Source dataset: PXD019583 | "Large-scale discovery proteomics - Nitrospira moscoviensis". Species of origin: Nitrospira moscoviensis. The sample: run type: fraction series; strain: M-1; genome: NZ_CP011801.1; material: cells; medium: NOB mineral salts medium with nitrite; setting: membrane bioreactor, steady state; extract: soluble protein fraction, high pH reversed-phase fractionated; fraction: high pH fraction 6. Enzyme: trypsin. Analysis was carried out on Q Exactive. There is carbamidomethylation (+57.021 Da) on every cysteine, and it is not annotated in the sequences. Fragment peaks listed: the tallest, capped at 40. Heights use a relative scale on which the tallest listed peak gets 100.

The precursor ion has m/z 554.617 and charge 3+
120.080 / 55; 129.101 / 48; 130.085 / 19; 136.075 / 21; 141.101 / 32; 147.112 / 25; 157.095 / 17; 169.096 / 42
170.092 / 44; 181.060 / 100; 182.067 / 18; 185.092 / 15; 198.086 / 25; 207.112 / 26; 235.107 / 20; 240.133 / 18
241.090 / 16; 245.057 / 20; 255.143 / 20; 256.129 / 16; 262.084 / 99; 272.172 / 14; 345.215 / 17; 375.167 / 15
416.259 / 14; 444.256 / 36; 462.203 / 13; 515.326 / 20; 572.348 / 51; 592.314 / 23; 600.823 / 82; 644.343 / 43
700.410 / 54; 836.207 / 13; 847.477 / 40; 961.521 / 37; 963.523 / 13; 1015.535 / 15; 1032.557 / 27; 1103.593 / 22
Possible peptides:
1. NM[Oxidation]LSPAANFQARPTK (confidence 99%)
Molecular formula: C71H116N22O22S; Monoisotopic mass: 1660.8355 Da; Explained intensity: 70%; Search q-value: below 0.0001; Protein match: Alginate export domain-containing protein (NITMOv2_4425, A0A0K2GIM6); Location: 461-475; Protein's organism: Nitrospira moscoviensis; Precursor neutral mass: 1660.829 Da
Annotation:
120.080 / 55 immonium F; 129.101 / 48 y1-18; 130.085 / 19 y1-17; 136.075 / 21 unknown; 141.101 / 32 int PA-28; 147.112 / 25 y1; 157.095 / 17 int SP-28; 169.096 / 42 int PA
170.092 / 44 unknown; 181.060 / 100 unknown; 182.067 / 18 unknown; 185.092 / 15 int SP; 198.086 / 25 b2-64; 207.112 / 26 unknown; 235.107 / 20 unknown; 240.133 / 18 int PAA
241.090 / 16 unknown; 245.057 / 20 b2-17; 255.143 / 20 unknown; 256.129 / 16 int SPA; 262.084 / 99 b2; 272.172 / 14 unknown; 345.215 / 17 y3; 375.167 / 15 b3
416.259 / 14 unknown; 444.256 / 36 unknown; 462.203 / 13 b4; 515.326 / 20 unknown; 572.348 / 51 y5; 592.314 / 23 y11-17(2+); 600.823 / 82 y11(2+); 644.343 / 43 y12(2+)
700.410 / 54 y6; 836.207 / 13 unknown; 847.477 / 40 y7; 961.521 / 37 y8; 963.523 / 13 unknown; 1015.535 / 15 y9-17; 1032.557 / 27 y9; 1103.593 / 22 y10